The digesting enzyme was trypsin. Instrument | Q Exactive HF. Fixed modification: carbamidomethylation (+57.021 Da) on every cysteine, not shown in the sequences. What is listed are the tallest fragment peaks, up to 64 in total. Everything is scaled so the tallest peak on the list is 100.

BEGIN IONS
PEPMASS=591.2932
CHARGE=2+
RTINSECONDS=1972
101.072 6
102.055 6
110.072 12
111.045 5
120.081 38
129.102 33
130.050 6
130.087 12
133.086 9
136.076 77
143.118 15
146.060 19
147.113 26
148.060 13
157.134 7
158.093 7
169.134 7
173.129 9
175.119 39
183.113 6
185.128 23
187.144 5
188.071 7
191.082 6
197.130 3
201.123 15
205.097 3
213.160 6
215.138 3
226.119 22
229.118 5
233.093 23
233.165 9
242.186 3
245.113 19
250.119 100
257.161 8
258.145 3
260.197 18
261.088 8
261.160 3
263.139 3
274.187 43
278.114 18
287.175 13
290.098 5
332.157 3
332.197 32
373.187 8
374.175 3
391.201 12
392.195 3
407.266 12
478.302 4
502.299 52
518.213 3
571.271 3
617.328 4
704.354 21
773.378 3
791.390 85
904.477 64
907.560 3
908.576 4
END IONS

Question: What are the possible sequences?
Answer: NYLSSDVEVR
Probability correct: 0.99
Other possibilities: -

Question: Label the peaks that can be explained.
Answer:
102.055  E immonium
136.076  Y immonium
158.093  y1-NH3
173.129  int. LS-CO
175.119  y1
183.113  int. LS-H2O
201.123  int. LS
229.118  int. VE
250.119  a2
257.161  y2-NH3
261.088  b2-NH3
274.187  y2
278.114  b2
290.098  int. SSD
373.187  b3-H2O
374.175  b3-NH3
391.201  b3
502.299  y4
617.328  y5
704.354  y6
773.378  y7-H2O
791.390  y7
904.477  y8